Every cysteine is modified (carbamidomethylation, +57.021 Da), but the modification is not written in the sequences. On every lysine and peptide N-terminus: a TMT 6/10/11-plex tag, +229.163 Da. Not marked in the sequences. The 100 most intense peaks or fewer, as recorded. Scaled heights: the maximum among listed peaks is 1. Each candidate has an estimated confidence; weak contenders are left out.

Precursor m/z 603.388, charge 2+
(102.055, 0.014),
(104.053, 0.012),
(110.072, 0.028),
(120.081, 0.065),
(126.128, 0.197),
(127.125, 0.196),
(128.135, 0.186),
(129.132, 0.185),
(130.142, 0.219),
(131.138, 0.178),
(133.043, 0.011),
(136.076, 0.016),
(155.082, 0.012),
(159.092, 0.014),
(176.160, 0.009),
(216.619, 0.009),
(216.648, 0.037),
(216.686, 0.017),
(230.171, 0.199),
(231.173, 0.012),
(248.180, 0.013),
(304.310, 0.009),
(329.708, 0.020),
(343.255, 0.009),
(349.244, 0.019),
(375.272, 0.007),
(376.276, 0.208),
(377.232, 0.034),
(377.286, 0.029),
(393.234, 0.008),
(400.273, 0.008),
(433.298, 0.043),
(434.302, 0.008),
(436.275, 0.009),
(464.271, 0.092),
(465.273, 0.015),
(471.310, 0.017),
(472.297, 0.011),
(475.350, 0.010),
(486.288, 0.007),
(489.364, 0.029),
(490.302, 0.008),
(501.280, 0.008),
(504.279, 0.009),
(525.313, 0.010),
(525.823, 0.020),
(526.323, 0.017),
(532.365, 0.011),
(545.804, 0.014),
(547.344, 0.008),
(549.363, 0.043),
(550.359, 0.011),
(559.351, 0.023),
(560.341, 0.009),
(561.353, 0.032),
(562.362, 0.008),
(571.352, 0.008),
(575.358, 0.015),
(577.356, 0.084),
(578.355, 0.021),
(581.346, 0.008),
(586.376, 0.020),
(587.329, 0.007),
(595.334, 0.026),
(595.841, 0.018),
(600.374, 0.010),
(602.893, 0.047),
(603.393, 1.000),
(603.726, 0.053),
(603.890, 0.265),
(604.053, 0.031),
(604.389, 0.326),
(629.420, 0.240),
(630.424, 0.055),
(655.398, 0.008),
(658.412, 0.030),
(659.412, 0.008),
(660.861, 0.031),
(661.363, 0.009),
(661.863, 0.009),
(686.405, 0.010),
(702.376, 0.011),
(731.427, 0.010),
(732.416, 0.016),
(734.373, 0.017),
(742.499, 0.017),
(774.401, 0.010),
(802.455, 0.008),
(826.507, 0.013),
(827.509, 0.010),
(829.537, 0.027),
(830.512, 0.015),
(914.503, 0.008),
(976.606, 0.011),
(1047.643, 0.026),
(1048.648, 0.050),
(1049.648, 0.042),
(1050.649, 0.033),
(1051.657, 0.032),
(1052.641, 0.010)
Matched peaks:
ion	m/z
y1 +K	376.276
y2 +V	475.350
y3 +G	532.365
y4 +P	629.420
y5 +I	742.499
y6 +S	829.537
b1 +F	377.232
b2 +S	464.271
b3 +I	577.356
b5 +PG	731.427
b6 +V	830.512
b3-18	559.351
a1	349.244
a2	436.275
a3	549.363
internal PG	155.082
immonium F	120.081
whole tag	230.171
reporter	126.128
reporter	127.125
reporter	128.135
reporter	129.132
reporter	130.142
reporter	131.138
whole tag isotope	231.173
b2 isotope	465.273
b3 isotope	578.355
y4 isotope	630.424
Sequence: FSIPGVK
Certainty: 0.99
Lower-ranked matches: -
PTMs: only the fixed ones; Molecular formula: C52[13C]8H98N10[15N]2O13; Calculated monoisotopic mass: 1204.7585 Da; Matched intensity: 46%; Residues the ladder does not order: none

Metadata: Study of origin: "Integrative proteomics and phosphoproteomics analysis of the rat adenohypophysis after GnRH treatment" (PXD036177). The material is from Rattus norvegicus. Recorded for this sample: material: adenohypophysis; multiplexed conditions: negative control and GnRH (gonadorelin) treated. Cleaved with trypsin. Data were collected with HCD fragmentation on Q Exactive HF.